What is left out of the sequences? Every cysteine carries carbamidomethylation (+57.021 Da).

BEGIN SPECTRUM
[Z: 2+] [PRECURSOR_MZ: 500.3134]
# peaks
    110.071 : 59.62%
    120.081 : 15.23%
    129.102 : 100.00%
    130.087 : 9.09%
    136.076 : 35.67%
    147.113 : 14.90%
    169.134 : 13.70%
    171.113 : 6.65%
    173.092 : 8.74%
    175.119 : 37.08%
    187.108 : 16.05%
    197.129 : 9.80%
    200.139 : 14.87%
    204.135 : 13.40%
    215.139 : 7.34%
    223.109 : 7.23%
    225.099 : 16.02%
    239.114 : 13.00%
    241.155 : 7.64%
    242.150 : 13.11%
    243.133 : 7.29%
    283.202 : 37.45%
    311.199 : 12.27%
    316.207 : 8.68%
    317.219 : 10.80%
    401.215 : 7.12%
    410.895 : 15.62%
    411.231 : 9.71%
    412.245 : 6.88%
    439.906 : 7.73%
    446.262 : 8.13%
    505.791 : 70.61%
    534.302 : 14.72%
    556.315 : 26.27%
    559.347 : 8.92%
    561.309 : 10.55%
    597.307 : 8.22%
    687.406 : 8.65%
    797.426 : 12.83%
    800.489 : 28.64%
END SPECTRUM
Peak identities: 129.102 = y1-H2O, 130.087 = y1-NH3, 147.113 = y1, 187.108 = y2-NH3, 200.139 = b2, 204.135 = y2, 317.219 = y3, 446.262 = y4, 559.347 = y5, 687.406 = y6, 800.489 = y7
Top candidate: AKLQIELGK (firm, 99%)
Modifications: none | Explained intensity: 32% | Backbone bonds with an ion: 7 of 8 | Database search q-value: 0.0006 | From protein: Lamin-B1 (LMNB1, P20700) | Measured neutral mass: 998.612 Da

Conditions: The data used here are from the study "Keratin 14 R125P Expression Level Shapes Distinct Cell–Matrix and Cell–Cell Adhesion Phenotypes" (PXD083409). Organism: Homo sapiens. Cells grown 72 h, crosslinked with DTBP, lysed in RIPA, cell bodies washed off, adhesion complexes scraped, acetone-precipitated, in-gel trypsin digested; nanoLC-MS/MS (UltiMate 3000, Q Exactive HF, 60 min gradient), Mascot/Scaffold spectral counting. Conditions of this sample: material: integrin adhesion complexes from keratinocytes; time: 72 h culture; extract: DTBP-crosslinked integrin adhesion complex isolation, in-gel trypsin digestion. The digestion used trypsin. MS/MS acquired on Q Exactive HF.